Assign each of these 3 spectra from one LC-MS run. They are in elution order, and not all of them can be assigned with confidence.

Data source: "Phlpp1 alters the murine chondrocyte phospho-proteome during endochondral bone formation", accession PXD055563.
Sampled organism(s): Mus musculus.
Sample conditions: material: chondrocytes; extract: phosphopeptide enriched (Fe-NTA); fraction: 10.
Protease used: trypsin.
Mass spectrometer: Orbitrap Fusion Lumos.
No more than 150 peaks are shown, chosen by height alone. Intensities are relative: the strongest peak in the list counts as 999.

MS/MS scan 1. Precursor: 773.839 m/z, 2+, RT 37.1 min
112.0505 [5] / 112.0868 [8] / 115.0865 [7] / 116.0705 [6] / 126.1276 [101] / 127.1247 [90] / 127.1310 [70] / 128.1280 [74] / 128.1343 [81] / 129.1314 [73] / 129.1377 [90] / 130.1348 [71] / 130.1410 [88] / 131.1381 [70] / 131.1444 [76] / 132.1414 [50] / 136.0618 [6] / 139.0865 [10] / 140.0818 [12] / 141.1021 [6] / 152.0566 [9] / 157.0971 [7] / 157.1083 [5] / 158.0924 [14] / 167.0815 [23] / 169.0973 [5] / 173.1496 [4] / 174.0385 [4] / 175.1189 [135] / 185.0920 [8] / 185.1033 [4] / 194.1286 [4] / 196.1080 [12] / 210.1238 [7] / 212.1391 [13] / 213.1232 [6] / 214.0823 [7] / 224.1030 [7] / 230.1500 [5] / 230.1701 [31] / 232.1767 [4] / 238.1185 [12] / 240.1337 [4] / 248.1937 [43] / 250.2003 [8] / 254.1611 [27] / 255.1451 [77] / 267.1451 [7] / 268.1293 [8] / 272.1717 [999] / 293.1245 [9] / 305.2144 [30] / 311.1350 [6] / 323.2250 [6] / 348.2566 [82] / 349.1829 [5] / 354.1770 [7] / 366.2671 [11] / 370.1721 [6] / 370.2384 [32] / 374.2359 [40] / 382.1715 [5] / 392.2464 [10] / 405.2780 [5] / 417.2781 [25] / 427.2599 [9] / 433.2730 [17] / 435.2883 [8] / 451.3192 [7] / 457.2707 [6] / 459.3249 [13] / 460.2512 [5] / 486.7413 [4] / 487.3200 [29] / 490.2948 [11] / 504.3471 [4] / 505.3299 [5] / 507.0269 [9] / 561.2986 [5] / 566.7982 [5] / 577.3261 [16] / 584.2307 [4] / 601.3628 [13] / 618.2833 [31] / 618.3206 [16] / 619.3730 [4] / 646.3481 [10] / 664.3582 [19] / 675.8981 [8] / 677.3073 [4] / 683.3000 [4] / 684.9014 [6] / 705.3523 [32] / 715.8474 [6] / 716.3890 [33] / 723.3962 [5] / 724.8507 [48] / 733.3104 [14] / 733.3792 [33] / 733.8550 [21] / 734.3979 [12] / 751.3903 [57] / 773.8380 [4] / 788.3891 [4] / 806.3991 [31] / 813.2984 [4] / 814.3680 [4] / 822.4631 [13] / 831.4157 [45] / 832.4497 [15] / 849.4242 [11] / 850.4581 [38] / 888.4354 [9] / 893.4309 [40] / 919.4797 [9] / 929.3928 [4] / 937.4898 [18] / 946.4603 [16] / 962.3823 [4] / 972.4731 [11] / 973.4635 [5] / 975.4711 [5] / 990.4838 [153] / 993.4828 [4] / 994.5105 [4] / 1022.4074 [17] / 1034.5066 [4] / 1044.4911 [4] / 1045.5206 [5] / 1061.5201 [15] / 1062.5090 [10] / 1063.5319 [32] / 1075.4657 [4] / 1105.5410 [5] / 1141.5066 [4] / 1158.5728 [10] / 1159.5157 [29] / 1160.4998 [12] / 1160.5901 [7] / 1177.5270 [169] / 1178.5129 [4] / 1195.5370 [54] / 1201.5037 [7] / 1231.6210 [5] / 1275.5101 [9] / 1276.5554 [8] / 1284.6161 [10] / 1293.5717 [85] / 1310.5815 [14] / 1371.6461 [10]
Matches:
1. (tmtpro)-S(ph)INDDGSSDPR	almost certain, 99%
Matched intensity: 62%
Bond coverage: 6 of 10
Protein: Atrophin-1 (Atn1, O35126)
Measured neutral mass: 1545.663 Da
Peak identities:
immonium R-NH3	112.0868
reporter	126.1276
reporter	127.1247
reporter	127.1310
reporter	128.1280
reporter	128.1343
reporter	129.1314
reporter	129.1377
reporter	130.1348
reporter	130.1410
reporter	131.1381
reporter	131.1444
reporter	132.1414
y1-H2O+	157.1083
y1-NH3+	158.0924
y1+	175.1189
y2-H2O+	254.1611
y2-NH3+	255.1451
y2+	272.1717
tag ion	305.2144
y3-NH3+	370.1721
b2-H3PO4+	487.3200
b3-H3PO4+	601.3628
y6+	618.2833
b4-H3PO4+	716.3890
prec-H3PO4++	724.8507
y7+	733.3104
prec++	773.8380
b4+	814.3680
b5-H3PO4+	831.4157
b6-H3PO4+	888.4354
b5+	929.3928
y9+	962.3823
b7-H3PO4+	975.4711
b8-H3PO4+	1062.5090
y10+	1075.4657
b9-H3PO4+	1177.5270
b9+	1275.5101

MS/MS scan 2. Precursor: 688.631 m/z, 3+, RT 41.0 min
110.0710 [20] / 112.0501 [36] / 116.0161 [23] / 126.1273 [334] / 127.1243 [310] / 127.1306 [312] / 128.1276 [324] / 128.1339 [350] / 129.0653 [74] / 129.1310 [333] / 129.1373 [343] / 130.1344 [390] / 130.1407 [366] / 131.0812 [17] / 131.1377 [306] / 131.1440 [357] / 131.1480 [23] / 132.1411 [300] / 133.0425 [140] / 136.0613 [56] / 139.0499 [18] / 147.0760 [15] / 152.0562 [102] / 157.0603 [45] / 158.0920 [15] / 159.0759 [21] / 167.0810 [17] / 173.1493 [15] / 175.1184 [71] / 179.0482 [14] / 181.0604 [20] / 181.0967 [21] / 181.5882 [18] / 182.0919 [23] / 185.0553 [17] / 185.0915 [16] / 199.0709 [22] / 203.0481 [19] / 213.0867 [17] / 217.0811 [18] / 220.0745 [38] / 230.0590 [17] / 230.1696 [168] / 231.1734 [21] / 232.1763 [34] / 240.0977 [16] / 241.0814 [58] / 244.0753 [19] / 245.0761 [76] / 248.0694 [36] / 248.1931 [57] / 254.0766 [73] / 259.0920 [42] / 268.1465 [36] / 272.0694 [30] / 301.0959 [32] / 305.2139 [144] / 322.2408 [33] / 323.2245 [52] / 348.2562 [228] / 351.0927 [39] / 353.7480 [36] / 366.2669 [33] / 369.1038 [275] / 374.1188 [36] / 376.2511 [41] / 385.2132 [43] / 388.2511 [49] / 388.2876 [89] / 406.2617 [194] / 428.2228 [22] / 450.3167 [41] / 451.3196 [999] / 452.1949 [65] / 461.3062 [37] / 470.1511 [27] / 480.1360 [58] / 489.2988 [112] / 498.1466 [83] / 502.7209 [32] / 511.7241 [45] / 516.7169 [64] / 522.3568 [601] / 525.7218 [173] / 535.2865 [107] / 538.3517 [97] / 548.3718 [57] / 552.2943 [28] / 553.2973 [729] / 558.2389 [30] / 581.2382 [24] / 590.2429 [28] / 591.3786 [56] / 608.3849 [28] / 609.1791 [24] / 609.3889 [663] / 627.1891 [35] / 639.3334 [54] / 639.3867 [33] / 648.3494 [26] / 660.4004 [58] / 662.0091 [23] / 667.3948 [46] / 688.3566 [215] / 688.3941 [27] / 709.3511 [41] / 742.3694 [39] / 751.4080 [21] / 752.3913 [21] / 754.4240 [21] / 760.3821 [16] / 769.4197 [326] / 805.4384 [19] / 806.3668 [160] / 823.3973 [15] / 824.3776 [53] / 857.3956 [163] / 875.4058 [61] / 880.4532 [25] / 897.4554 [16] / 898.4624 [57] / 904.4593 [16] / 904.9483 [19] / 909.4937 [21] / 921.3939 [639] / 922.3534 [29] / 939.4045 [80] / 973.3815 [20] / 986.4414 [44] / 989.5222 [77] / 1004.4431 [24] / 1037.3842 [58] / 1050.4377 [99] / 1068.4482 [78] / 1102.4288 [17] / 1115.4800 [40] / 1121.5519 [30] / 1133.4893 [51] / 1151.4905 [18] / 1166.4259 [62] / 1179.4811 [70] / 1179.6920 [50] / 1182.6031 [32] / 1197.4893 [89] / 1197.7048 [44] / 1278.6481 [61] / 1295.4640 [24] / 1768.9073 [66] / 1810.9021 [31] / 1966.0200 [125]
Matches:
1. (tmtpro)-TM(ox)SS(ph)DDEEC(cam)SAK(tmtpro)	about even, 60%
2. (tmtpro)-TM(ox)S(ph)SDDEEC(cam)SAK(tmtpro)	about even, 40%
The doubt is over which residue is modified.
Protein: Integrator complex subunit 10 (Ints10, Q8K2A7)
Measured neutral mass: 2062.871 Da
Peak identities under the best match:
reporter	126.1273
reporter	127.1243
reporter	127.1306
reporter	128.1276
reporter	128.1339
reporter	129.1310
reporter	129.1373
reporter	130.1344
reporter	130.1407
internal SA-CO	131.0812
reporter	131.1377
reporter	131.1440
reporter	131.1480
reporter	132.1411
immonium C(cam)	133.0425
internal SA	159.0759
internal DE-CO	217.0811
internal C(cam)S-CO	220.0745
internal C(cam)S-H2O	230.0590
internal EE-H2O	241.0814
internal DE	245.0761
internal C(cam)S	248.0694
internal EE	259.0920
tag ion	305.2139
internal DEE	374.1188
y4++	385.2132
b1+	406.2617
y1+	451.3196
b2-CH4SO+	489.2988
y2+	522.3568
b2-H2O+	535.2865
b2+	553.2973
y3-H2O+	591.3786
y3+	609.3889
b4-H3PO4+	709.3511
y4-H2O+	751.4080
y4-NH3+	752.3913
y4+	769.4197
b5-H3PO4+	824.3776
y5-H2O+	880.4532
y5+	898.4624
b5+	922.3534
b6-H3PO4+	939.4045
b6-CH4SO+	973.3815
b6+	1037.3842
b7-H3PO4+	1068.4482
b7-CH4SO+	1102.4288
b7+	1166.4259
b8-H3PO4+	1197.4893
b8+	1295.4640

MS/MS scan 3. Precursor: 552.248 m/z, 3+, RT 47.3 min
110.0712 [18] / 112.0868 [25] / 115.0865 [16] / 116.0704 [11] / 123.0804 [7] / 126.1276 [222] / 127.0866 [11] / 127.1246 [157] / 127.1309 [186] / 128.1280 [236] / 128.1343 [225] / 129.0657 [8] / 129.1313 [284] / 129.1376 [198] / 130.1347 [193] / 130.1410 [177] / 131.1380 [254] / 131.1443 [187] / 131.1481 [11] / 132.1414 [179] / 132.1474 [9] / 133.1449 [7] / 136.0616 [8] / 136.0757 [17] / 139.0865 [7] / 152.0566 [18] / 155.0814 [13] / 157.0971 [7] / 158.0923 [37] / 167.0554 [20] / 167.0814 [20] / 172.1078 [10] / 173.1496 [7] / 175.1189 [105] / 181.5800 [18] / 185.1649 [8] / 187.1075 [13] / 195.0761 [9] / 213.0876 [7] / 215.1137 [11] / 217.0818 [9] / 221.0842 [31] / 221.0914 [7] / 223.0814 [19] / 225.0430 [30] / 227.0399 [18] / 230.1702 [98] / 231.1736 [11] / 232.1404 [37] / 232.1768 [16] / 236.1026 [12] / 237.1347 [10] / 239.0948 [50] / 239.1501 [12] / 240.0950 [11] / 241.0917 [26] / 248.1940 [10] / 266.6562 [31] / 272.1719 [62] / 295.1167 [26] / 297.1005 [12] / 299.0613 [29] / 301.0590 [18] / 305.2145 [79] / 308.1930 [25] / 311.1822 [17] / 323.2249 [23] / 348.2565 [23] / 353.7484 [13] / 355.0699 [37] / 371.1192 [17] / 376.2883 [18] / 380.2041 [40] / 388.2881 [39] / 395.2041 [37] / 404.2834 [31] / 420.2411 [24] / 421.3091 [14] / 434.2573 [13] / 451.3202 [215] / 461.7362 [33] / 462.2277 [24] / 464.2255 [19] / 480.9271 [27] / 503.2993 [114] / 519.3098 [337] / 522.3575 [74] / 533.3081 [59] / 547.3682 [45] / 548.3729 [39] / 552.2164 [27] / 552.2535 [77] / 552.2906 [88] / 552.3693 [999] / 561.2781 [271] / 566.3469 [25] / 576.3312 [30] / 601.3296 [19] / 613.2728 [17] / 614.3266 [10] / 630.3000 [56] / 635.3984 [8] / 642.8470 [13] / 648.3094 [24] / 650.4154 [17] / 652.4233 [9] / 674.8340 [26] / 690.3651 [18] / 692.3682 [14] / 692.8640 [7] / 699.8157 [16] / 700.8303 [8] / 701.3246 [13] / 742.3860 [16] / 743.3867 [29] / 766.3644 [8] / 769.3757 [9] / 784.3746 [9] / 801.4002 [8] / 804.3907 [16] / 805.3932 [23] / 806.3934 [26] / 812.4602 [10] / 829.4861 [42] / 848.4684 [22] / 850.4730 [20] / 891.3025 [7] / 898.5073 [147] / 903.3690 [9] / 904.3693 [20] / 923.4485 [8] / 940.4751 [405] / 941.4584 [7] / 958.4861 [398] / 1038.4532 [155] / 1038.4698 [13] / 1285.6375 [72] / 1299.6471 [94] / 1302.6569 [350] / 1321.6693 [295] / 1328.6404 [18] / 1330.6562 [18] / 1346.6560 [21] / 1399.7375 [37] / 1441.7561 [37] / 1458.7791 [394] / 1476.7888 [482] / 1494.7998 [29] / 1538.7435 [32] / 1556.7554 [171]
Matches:
1. (tmtpro)-VDGPRS(ph)PS(ph)YGR	almost certain, 99%
Matched intensity: 39%
Bond coverage: 7 of 10
Protein: Serine/arginine-rich splicing factor 1 (Srsf1, Q6PDM2)
Measured neutral mass: 1653.722 Da
Peak identities:
immonium R-NH3	112.0868
reporter	126.1276
reporter	127.1246
reporter	127.1309
reporter	128.1280
reporter	128.1343
reporter	129.1313
reporter	129.1376
reporter	130.1347
reporter	130.1410
reporter	131.1380
reporter	131.1443
reporter	131.1481
reporter	132.1414
reporter	132.1474
reporter	133.1449
immonium Y	136.0757
y1-NH3+	158.0923
y1+	175.1189
y2-NH3+	215.1137
y2+	232.1404
tag ion	305.2145
internal GPR	311.1822
a1+	376.2883
y3+	395.2041
b1+	404.2834
y4-H3PO4+	464.2255
b2+	519.3098
y5-H3PO4+	561.2781
b3+	576.3312
b5-NH3+	812.4602
b5+	829.4861
b6-H3PO4+	898.5073
y9-H3PO4+	1038.4532